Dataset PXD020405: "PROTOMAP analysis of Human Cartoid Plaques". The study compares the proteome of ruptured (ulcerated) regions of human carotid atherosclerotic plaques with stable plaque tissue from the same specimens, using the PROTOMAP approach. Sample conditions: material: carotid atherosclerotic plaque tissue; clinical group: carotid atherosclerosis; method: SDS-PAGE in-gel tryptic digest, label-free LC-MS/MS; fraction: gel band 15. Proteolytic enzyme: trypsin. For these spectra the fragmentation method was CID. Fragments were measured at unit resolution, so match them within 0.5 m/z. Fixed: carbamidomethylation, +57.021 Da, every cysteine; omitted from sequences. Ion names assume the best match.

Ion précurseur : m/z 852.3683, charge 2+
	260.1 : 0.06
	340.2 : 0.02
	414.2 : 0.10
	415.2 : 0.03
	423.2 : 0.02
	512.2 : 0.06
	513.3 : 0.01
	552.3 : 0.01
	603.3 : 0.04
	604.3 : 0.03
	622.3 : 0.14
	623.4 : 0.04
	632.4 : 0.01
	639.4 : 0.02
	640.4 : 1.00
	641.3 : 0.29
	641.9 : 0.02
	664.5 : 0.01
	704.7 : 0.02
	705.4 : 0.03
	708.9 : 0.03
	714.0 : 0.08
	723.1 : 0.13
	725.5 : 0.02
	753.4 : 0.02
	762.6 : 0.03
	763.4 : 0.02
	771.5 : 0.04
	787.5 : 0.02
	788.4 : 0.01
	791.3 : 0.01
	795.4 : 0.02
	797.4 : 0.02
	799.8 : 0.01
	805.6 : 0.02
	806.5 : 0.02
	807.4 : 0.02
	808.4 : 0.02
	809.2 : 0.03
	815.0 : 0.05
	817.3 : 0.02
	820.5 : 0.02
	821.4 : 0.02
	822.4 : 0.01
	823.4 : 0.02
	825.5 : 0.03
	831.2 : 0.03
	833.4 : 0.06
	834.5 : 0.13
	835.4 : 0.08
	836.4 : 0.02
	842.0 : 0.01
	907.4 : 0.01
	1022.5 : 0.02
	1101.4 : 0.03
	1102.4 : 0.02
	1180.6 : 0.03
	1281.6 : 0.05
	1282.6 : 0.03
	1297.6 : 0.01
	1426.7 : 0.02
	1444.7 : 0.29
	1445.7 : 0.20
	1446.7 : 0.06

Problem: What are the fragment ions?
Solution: y3 at 260.1 | y4 at 423.2 | y8 at 797.4 | y11 at 1101.4 | b5 at 603.3 | b11 at 1180.6 | b12 at 1281.6 | b13 at 1444.7 | b13^2 at 723.1 | b14^2 at 771.5 | b15^2 at 815.0 | y13-H2O^2 at 640.4 | b13-H2O at 1426.7 | b13-H2O^2 at 714.0 | y11 isotope at 1102.4 | b12 isotope at 1282.6 | b13 isotope at 1445.7

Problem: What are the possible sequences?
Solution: SRYPVCGSDGTTYPSG 99%

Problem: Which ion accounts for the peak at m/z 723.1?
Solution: The annotation at m/z 723.1 is b13^2, which stands for the first 13 residues (SRYPVCGSDGTTY), charge 2+.

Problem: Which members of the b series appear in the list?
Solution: b5, b11, b12, b13, b14 and b15.

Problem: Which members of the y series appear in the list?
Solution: y3, y4, y8 and y11.

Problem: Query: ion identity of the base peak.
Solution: m/z 640.4, ion y13-H2O^2, the last 13 residues (PVCGSDGTTYPSG), charge 2+ after loss of water.